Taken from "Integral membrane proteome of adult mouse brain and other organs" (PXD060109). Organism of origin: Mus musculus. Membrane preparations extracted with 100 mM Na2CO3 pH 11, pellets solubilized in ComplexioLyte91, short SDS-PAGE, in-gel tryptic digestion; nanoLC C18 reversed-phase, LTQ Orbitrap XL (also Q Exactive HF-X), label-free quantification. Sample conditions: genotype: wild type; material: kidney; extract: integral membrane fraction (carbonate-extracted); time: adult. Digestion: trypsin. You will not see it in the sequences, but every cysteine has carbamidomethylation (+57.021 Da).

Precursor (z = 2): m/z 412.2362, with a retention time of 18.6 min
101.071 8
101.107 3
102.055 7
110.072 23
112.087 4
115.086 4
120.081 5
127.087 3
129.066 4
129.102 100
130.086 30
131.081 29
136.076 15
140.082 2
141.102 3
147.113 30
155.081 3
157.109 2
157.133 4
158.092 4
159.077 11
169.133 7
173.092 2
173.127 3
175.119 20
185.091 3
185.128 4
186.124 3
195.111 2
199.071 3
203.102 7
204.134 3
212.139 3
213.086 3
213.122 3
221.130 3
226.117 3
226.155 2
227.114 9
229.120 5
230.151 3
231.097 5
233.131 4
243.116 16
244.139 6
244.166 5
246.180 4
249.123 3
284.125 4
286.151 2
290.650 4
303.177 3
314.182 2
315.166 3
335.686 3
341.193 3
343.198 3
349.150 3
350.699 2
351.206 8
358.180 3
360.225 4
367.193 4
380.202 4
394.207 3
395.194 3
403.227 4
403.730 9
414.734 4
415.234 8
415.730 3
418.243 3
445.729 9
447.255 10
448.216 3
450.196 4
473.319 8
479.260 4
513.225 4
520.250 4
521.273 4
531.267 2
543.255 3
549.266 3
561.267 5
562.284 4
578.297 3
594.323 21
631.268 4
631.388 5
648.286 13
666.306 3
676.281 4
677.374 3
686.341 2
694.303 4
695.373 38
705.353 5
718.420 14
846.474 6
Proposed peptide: KTFSNVK, 99%
Elemental formula: C37H62N10O11
Theoretical neutral mass: 822.4600 Da
Matched intensity: 41%
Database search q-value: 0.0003
Source protein: Sugar phosphate exchanger 3 (Slc37a3, Q3TIT8)
Protein's organism: Mus musculus
Neutral mass: 822.458 Da
Fragment matches:
a1	101.107
F immonium	120.081
y1-H2O	129.102
y1-NH3	130.086
y1	147.113
b2-H2O	212.139
b2-NH3	213.122
b2	230.151
y2	246.180
y3-NH3	343.198
FSN internal	349.150
y3	360.225
precursor-H2O++	403.227
precursor-NH3++	403.730
y4	447.255
FSNV internal	448.216
TFSN internal	450.196
b5-NH3	561.267
b5	578.297
y5	594.323
b6	677.374
y6	695.373